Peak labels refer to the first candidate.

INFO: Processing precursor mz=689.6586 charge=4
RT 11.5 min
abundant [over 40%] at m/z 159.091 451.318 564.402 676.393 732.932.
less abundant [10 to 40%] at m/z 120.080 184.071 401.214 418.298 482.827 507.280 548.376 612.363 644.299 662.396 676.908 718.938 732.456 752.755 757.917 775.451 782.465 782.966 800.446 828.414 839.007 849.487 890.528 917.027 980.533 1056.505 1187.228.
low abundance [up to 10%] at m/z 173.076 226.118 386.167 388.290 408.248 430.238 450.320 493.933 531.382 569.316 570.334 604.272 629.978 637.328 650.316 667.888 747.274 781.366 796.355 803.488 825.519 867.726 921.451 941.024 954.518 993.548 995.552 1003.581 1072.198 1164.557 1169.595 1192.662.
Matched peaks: y1 +K(+304.21) = 451.32; y2 +I = 564.40; y5 +DDW = 980.53; b3^2 +(+304.21)-K(+304.21)VQ = 482.83; b6^2 +SDG = 612.36; b7^2 +Q = 676.39; b8^2 +I = 732.93; b9^2 +V = 782.47; b10^2 +L = 839.01; b13^2 +VDD = 1003.58; b7-17^2 = 667.89; immonium W = 159.09; b9^2+i = 782.97
Candidate: (+304.21)-K(+304.21)VQSDGQIVLVDDWIK(+304.21) [almost certain]
Mods: a TMTpro tag on the N-terminus, a TMTpro tag on K1 and a TMTpro tag on K16
Calculated monoisotopic mass: 2754.6102 Da
Precursor mass error: -1.8 ppm
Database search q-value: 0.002
Species: Homo sapiens
Precursor neutral mass: 2754.605 Da
Residues whose order the peaks leave open: K1-Q3, S4-G6

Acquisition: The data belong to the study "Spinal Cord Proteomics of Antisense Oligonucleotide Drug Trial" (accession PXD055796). The sample was obtained from Homo sapiens. Sample conditions: run type: fraction series; material: spinal cord tissue; extract: high-pH reversed-phase peptide fraction; fraction: 05. Proteolysis was carried out with trypsin. Spectra were recorded on Orbitrap Astral using HCD fragmentation.